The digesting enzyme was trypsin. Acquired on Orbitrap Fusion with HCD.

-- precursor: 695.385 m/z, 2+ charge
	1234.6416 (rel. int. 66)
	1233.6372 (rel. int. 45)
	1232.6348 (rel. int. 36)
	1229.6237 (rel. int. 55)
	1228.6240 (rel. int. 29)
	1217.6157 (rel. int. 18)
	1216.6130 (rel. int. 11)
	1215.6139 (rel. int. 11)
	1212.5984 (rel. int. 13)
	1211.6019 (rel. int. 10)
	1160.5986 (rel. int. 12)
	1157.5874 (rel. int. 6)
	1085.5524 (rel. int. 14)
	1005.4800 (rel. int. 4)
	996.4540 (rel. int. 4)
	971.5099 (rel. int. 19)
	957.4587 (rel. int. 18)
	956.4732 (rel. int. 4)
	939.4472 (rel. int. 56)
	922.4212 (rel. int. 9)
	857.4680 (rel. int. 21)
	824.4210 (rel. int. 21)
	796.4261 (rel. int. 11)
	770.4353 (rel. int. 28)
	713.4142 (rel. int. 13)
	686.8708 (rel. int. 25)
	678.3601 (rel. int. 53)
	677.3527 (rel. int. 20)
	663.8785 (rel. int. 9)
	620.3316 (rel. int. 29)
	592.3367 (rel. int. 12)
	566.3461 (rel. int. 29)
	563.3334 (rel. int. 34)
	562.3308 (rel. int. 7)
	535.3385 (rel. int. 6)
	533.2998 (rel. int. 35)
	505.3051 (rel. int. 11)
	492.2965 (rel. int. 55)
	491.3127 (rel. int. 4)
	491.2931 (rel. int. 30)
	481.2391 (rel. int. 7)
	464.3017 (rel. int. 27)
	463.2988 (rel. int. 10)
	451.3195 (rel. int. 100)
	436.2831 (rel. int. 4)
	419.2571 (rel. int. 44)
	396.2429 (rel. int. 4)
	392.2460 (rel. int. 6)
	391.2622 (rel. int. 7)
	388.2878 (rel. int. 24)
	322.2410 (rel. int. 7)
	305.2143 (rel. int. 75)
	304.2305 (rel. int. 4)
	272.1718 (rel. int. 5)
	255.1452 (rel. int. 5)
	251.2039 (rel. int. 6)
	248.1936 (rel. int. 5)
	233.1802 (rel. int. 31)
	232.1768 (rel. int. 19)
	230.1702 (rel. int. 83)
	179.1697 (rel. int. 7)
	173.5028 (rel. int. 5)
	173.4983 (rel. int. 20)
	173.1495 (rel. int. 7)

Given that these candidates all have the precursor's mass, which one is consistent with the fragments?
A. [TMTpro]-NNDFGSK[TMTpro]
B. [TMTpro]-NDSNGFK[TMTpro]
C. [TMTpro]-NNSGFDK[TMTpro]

C, [TMTpro]-NNSGFDK[TMTpro]. Counting the matched b and y ions gives 6 for A, 4 for B and 12 for C.

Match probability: 0.99
Explained peaks: 305.2143: cleaved tag, 391.2622: a1, 419.2571: b1, 451.3195: y1, 505.3051: a2, 533.2998: b2, 566.3461: y2, 592.3367: a3, 620.3316: b3, 677.3527: b4, 686.8708: prec-17^2+, 713.4142: y3, 770.4353: y4, 796.4261: a5, 824.4210: b5, 857.4680: y5, 922.4212: b6-17, 939.4472: b6, 971.5099: y6